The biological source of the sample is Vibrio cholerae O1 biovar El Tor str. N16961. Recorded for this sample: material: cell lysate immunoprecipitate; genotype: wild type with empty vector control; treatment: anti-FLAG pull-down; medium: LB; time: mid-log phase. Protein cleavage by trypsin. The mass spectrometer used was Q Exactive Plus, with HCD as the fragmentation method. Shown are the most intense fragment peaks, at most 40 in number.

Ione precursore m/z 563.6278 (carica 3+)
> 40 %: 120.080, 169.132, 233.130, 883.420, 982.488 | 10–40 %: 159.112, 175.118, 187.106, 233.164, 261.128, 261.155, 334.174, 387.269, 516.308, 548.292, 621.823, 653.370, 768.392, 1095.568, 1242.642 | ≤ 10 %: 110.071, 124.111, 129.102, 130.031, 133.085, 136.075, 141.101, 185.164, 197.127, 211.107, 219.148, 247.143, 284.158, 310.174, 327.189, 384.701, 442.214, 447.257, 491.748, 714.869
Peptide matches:
- M[Oxidation]ISVFLVDDHELVR (0.99)
PTMs: oxidation on M1
Elemental formula: C75H121N19O23S
Intensity explained: 79%
Backbone bonds with an ion: 10 of 13
Protein: Transcriptional regulator, LuxR family (VC_1213, Q9KSP3)
Neutral mass: 1687.862 Da
Residues the ladder does not order: M1-I2, S3-V4, L12-V13
Explained peaks:
  110.07 immonium H
  120.08 immonium F
  159.11 SV-CO internal
  175.12 y(1)
  187.11 SV internal
  197.13 b(2)-CH4SO
  219.15 VF-CO internal
  233.13 a(2)
  247.14 VF internal
  261.13 b(2)
  284.16 b(3)-CH4SO
  327.19 y(5)²⁺
  334.17 SVF internal
  384.70 y(6)²⁺
  387.27 y(3)
  442.21 y(7)²⁺
  447.26 ISVF internal
  491.75 y(8)²⁺
  516.31 y(4)
  548.29 y(9)²⁺
  621.82 y(10)²⁺
  653.37 y(5)
  714.87 y(12)²⁺
  768.39 y(6)
  883.42 y(7)
  982.49 y(8)
  1095.57 y(9)
  1242.64 y(10)